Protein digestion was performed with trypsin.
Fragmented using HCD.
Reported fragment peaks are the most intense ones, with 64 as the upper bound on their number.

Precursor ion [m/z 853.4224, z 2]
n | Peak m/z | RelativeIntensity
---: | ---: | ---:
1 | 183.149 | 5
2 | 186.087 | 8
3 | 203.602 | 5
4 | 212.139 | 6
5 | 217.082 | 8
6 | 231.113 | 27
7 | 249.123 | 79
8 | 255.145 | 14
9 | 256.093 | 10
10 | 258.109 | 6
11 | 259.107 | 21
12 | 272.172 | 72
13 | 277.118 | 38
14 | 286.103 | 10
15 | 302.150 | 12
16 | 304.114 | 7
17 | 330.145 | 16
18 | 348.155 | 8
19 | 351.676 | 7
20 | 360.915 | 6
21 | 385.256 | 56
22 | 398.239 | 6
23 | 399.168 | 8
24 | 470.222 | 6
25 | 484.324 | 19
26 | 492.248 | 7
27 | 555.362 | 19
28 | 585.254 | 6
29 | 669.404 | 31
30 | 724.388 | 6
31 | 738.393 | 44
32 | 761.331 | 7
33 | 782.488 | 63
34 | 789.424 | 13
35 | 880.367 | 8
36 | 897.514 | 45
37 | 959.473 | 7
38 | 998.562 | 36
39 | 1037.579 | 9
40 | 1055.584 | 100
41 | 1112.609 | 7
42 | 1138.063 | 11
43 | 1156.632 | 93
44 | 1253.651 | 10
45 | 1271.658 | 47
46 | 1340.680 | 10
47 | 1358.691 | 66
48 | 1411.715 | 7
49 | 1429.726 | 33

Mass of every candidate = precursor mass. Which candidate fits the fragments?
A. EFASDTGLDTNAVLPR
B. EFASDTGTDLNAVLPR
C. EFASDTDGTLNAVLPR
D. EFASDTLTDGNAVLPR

Answer: B (EFASDTGTDLNAVLPR). Matched b and y ions by option: 13 for A, 15 for B, 13 for C and 12 for D.

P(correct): 99%
Assigned peaks: 186.087 int. NA; 217.082 int. DT; 249.123 a2; 255.145 y2-NH3; 259.107 b2-H2O; 272.172 y2; 277.118 b2; 286.103 int. SDT-H2O; 304.114 int. SDT; 330.145 b3-H2O; 348.155 b3; 385.256 y3; 398.239 int. LNAV; 484.324 y4; 555.362 y5; 669.404 y6; 782.488 y7; 897.514 y8; 998.562 y9; 1037.579 y10-H2O; 1055.584 y10; 1156.632 y11; 1253.651 y12-H2O; 1271.658 y12; 1340.680 y13-H2O; 1358.691 y13; 1411.715 y14-H2O; 1429.726 y14